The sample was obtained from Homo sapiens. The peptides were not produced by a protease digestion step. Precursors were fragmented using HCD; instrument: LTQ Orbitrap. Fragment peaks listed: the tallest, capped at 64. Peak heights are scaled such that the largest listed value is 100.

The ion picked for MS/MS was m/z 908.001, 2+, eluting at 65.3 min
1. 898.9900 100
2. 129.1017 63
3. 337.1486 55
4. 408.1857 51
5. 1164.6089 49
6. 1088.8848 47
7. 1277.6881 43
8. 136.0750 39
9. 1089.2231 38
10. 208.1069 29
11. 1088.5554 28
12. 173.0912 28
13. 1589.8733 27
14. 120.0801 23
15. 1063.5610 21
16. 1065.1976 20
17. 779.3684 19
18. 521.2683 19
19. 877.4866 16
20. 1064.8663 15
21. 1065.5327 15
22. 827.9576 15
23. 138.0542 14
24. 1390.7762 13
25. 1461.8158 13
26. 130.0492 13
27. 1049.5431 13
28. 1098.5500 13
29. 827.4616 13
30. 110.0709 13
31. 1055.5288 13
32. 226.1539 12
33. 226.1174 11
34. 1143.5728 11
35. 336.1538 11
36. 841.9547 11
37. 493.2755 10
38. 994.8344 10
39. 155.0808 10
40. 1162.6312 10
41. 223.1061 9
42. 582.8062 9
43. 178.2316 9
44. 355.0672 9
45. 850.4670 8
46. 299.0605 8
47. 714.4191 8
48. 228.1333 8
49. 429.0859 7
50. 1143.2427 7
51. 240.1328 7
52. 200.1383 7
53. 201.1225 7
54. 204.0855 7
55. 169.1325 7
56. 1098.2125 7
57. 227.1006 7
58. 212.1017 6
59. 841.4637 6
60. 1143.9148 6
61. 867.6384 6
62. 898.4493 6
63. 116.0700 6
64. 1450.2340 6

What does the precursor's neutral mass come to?
The neutral mass is 1813.987 Da, from (m/z − 1.00728) × 2.

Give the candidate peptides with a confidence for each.
QPQAIITWYKRGGSLP (99%)

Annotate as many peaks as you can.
[(116.0700, "y1"), (136.0750, "Imm-Y"), (201.1225, "int SL"), (208.1069, "b2-H2O"), (226.1174, "b2"), (337.1486, "b3-NH3"), (408.1857, "b4-NH3"), (521.2683, "b5-NH3"), (582.8062, "y10^2"), (714.4191, "y7"), (841.4637, "b15-H2O^2"), (841.9547, "b15-NH3^2"), (850.4670, "b15^2"), (877.4866, "y8"), (898.9900, "precursor-H2O^2"), (1063.5610, "y9"), (1164.6089, "y10"), (1277.6881, "y11"), (1390.7762, "y12"), (1461.8158, "y13"), (1589.8733, "y14")]

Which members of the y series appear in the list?
y1, y7, y8, y9, y10, y11, y12, y13 and y14.

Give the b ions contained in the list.
b2 and b15.

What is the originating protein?
Basement membrane-specific heparan sulfate proteoglycan core protein (HSPG2, P98160), residues 2656 to 2671.